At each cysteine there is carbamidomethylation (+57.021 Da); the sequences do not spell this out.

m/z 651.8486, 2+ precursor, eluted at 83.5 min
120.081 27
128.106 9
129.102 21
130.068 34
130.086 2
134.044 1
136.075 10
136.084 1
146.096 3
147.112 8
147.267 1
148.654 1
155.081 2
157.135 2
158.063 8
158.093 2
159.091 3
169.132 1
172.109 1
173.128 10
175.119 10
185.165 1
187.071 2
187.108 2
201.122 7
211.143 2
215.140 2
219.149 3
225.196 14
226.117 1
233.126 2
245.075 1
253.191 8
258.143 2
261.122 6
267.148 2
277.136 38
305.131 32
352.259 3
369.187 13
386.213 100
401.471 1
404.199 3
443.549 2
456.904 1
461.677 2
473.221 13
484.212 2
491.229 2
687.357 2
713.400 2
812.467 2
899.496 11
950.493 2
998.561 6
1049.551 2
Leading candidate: (+26)-MFVSVVIDPGGR
Estimated confidence: 90%
PTMs: an acetaldehyde adduct on the N-terminus; Calculated mass: 1301.6802 Da; Precursor error: +1.9 ppm; Explained intensity: 68%; Bonds covered: 7 of 11; Source protein: CRISPR-associated protein Cas2 (TDE_2047, Q73L19); Residues: 1-12; Protein's organism: Treponema denticola; Measured neutral mass: 1301.683 Da; Order taken from the database: V6-D8, P9-G11
Labelled peaks: immonium F = 120.081 | a1 = 130.068 | internal PG = 155.081 | b1 = 158.063 | y1-NH3 = 158.093 | y1 = 175.119 | internal VS = 187.108 | a2 = 277.136 | b2 = 305.131 | y4-NH3 = 369.187 | y4 = 386.213 | b3 = 404.199 | b4-H2O = 473.221 | y5-NH3 = 484.212 | b4 = 491.229 | y7 = 713.400 | y8 = 812.467 | y9 = 899.496 | y10 = 998.561

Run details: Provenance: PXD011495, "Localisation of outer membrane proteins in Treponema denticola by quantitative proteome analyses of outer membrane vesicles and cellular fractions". Taxon: Treponema denticola ATCC 35405. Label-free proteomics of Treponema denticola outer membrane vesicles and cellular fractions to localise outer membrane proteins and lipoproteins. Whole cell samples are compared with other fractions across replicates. The protease used was trypsin. Data were collected on Q Exactive.